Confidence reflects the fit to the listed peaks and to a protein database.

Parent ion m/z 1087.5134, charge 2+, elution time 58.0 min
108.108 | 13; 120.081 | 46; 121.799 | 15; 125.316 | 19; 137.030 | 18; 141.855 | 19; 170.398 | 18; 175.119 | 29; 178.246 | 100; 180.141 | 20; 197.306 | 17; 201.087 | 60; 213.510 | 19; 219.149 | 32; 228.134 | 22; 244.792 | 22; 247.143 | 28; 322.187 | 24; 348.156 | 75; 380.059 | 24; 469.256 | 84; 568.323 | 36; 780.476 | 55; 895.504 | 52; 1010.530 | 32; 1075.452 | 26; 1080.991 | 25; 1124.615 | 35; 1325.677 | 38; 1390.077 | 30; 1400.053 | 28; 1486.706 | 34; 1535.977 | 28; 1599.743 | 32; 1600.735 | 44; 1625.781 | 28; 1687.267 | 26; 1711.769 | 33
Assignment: AEFVQNC[Carbamidomethyl]SDLDDVIVFFR
Confidence in the match: 0.99
Next best: nothing close
Modified residues: carbamidomethylation on C7; Elemental formula: C97H144N24O31S; Share of listed intensity explained: 54%; Residues whose order the peaks leave open: A1-E2, V4-Q5, N6-C7, S8-L10, V13-I14
Peaks accounted for: 175.119 = y1, 322.187 = y2, 469.256 = y3, 568.323 = y4, 780.476 = y6, 895.504 = y7, 1010.530 = y8, 1325.677 = y11, 1599.743 = y13, 201.087 = b2, 348.156 = b3, 219.149 = int. FV-CO, 228.134 = int. VQ, 247.143 = int. FV, 120.081 = F immonium, 1600.735 = y13 13C

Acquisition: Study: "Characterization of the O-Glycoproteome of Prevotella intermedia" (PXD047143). Material from Prevotella intermedia ATCC 25611 = DSM 20706 was analysed. Recorded for this sample: strain: ATCC 25611. The digestion used trypsin. Acquisition instrument: Orbitrap Fusion Lumos.